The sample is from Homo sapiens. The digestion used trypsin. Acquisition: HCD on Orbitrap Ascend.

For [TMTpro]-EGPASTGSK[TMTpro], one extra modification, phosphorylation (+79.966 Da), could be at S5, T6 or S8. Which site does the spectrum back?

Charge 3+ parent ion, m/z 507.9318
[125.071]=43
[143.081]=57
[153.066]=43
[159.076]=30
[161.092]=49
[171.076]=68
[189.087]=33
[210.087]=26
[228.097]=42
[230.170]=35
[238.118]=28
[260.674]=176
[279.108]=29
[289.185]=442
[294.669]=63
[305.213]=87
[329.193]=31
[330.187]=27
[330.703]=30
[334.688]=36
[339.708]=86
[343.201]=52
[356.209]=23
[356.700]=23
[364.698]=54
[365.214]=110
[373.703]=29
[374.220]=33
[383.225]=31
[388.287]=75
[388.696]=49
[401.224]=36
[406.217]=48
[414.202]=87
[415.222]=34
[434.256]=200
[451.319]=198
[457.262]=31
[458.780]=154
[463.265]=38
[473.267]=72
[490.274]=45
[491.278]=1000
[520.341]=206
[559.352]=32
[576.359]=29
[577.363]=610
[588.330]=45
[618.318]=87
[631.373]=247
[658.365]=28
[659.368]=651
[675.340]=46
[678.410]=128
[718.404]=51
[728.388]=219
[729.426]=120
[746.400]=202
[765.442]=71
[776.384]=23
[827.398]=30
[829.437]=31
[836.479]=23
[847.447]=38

Modification at S8 explains y2 at 618.318, y3 at 675.340 and b6 at 847.447; modification at T6 does not. Ion evidence (y4 2+ at 388.696, y2 at 618.318 and b5 at 746.400) fits S8, not S5. The answer is S8, corresponding to [TMTpro]-EGPASTGS[Phospho]K[TMTpro].

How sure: 0.99
What each peak is:
159.076  int AS
161.092  int ST-CO
171.076  int ST-H2O
189.087  int ST
260.674  y2-H3PO4 2+
289.185  y3-H3PO4 2+
305.213  cleaved tag
339.708  y4-H3PO4 2+
383.225  y5-H3PO4 2+
388.696  y4 2+
434.256  b1
451.319  y1
473.267  b2-H2O
491.278  b2
520.341  y2-H3PO4
577.363  y3-H3PO4
588.330  b3
618.318  y2
631.373  a4
659.368  b4
675.340  y3
678.410  y4-H3PO4
718.404  a5
728.388  b5-H2O
746.400  b5
765.442  y5-H3PO4
776.384  y4
829.437  b6-H2O
836.479  y6-H3PO4
847.447  b6